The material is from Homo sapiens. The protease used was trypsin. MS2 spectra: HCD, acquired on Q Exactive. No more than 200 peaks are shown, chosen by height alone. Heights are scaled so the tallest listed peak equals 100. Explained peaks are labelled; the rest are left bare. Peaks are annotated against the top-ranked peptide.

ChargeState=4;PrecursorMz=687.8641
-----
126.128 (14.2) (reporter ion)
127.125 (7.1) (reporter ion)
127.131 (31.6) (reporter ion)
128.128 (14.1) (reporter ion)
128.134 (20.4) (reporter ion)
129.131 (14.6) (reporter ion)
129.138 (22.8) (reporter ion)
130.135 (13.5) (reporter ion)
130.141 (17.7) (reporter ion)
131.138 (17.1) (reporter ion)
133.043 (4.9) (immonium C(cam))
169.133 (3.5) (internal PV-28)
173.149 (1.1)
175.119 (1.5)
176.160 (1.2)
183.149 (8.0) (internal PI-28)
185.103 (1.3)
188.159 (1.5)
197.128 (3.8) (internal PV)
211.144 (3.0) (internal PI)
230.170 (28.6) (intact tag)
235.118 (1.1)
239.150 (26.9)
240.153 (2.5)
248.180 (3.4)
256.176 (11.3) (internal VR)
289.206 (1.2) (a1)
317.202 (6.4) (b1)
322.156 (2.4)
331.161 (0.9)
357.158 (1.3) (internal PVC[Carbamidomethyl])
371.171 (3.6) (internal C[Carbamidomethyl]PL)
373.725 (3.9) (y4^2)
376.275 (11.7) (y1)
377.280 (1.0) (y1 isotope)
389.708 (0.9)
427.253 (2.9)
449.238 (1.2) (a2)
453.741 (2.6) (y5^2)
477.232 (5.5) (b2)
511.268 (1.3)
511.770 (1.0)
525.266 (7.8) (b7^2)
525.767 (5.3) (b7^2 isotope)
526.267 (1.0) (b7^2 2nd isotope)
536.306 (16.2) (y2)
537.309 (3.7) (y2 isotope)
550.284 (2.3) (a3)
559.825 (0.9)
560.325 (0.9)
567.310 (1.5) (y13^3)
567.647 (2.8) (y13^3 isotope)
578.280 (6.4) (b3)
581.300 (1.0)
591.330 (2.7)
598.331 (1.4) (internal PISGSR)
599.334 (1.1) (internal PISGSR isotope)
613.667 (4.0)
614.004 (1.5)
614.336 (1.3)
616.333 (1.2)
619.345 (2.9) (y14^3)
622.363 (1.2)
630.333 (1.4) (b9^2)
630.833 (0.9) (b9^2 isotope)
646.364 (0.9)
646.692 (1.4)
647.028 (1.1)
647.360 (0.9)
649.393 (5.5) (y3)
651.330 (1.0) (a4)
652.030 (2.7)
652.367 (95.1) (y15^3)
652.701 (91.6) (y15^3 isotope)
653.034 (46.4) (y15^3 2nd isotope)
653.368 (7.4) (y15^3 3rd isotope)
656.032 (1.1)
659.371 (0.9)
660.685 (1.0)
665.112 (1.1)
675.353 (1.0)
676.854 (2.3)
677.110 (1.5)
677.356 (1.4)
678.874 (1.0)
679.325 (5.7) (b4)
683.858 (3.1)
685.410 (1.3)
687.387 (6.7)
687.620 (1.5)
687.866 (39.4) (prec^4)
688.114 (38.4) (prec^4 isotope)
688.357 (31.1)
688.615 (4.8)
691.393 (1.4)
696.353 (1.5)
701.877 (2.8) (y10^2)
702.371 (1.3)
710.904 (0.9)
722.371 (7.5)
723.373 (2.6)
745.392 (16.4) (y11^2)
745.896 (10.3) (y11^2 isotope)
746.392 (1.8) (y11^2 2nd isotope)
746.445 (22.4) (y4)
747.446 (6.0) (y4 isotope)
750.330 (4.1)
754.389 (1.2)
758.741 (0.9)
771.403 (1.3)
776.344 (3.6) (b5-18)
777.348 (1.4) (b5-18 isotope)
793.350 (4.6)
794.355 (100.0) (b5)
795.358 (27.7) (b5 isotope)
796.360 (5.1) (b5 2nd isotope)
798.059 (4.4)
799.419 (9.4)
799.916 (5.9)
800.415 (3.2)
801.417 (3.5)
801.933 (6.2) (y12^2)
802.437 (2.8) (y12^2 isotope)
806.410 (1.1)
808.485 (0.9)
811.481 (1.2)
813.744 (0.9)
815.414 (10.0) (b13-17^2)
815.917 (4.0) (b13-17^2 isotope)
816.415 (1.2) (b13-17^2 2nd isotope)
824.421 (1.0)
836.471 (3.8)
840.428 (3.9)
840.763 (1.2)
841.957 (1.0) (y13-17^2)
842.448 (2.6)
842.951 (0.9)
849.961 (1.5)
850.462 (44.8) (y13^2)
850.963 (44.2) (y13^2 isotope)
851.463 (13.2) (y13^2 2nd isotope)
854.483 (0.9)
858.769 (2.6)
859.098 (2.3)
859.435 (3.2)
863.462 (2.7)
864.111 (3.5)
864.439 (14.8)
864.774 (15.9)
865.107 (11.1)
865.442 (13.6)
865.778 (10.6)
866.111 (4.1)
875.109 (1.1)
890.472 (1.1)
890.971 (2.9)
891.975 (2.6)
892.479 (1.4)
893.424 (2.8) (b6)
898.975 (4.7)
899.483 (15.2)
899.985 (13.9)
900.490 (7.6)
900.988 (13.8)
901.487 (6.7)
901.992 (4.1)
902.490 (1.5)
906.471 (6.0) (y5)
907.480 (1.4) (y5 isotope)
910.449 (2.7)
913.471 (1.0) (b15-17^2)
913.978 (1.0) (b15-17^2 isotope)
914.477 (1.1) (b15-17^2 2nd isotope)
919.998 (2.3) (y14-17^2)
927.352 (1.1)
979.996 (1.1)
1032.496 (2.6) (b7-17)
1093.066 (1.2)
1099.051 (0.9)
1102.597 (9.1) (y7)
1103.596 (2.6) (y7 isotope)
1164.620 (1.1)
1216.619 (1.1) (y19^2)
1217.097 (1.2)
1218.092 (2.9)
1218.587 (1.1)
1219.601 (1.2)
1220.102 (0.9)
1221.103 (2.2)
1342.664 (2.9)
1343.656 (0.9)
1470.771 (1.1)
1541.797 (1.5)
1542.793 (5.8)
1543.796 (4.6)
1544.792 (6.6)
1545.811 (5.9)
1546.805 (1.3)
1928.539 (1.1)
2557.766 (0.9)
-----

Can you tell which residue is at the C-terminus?
Lysine, symbol K.

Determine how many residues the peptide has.
20 residues.

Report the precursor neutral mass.
2747.427 Da, the result of (m/z minus 1.00728) times 4.

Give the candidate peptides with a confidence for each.
[TMT6plex]-SC[Carbamidomethyl]TTDVRPISGSRPVC[Carbamidomethyl]PLC[Carbamidomethyl]K[TMT6plex]
How sure: 0.99

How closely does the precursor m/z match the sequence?
Computed m/z 687.8644, giving -0.5 ppm error.